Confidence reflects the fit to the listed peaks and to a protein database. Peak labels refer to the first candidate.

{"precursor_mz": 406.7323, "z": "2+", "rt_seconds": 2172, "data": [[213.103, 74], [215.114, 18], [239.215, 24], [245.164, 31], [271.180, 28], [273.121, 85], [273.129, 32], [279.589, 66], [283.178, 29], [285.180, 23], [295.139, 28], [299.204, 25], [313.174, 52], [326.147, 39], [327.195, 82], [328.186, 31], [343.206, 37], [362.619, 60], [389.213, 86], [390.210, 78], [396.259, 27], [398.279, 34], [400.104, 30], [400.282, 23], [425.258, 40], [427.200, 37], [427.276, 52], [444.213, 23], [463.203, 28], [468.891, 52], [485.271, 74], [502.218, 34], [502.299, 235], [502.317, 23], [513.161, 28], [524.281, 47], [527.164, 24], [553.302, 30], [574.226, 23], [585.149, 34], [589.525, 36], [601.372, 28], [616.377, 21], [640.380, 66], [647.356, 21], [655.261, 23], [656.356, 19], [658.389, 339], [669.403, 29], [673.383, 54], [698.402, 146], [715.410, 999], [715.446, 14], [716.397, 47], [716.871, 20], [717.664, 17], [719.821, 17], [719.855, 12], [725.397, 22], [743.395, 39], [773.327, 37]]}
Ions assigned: y3 389.213; y4 502.299; y5 601.372; y6 658.389; y7 715.410; y2-NH3 273.121; y4-NH3 485.271; y6-H2O 640.380; internal LVD 328.186
Proposed sequence: PGGVLVDR (prob. 99%)
Modified residues: none
Molecular formula: C35H61N11O11
Error: -6.3 ppm
Backbone bonds with an ion: 5 of 7
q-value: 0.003
Protein match: Outer membrane protein (CCNA_00201, A0A0H3C5D4)
Protein positions: 184-191
Organism: Caulobacter vibrioides
Termini: one end was not made by the enzyme

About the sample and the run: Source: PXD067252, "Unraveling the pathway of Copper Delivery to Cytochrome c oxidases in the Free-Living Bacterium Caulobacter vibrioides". Sample: Caulobacter vibrioides NA1000. Conditions of this sample: strain: NA1000; material: whole cells. Digestion enzyme: trypsin. MS instrument: timsTOF Pro.